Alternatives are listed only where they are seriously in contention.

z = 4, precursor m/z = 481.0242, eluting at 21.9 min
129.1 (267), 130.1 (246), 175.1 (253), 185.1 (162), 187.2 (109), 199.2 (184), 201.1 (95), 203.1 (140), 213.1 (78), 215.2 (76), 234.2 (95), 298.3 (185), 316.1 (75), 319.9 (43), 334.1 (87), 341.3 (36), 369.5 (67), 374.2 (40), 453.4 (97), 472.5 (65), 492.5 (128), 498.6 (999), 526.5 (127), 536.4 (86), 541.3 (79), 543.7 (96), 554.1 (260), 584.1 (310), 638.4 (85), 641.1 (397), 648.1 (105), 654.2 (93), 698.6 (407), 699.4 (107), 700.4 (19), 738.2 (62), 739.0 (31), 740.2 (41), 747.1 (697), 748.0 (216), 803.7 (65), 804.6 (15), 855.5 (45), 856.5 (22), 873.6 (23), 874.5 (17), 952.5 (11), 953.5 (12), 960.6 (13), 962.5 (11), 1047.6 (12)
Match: TTLLPDSSPSRKPPPISK, 0.99
Mods: none; Chemical formula: C85H145N23O27; Mass error: -0.2 ppm; Matched intensity: 64%; Bond coverage: 9 of 17; Source protein: NHS-like protein 1 (Nhsl1, Q8CAF4); Residues: 1169-1186; Organism: Mus musculus; Precursor neutral mass: 1920.068 Da; Residues whose order the peaks leave open: P9-K12, P14-I16, S17-K18
Ions assigned:
m/z 129.1: y1-H2O+
m/z 175.1: a2+
m/z 185.1: b2-H2O+
m/z 203.1: b2+
m/z 215.2: b4++
m/z 234.2: y2+
m/z 298.3: b3-H2O+
m/z 316.1: b3+
m/z 319.9: y6++
m/z 498.6: y14+++
m/z 526.5: b5+
m/z 536.4: y15+++
m/z 541.3: y5+
m/z 554.1: y10++
m/z 638.4: y6+
m/z 641.1: y12++
m/z 698.6: y13++
m/z 747.1: y14++
m/z 803.7: y15++

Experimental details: Sample source (organism): Mus musculus. Recorded for this sample: strain: TX1072 female embryonic stem cell line or derived clone; material: embryonic stem cell nuclear extract; extract: anti-FLAG immunoprecipitation, on-bead digest. Digestion protease: trypsin. The fragmentation method was HCD, and the measurements were made on Orbitrap Fusion. The fragment scans are low resolution (about ±0.5 m/z).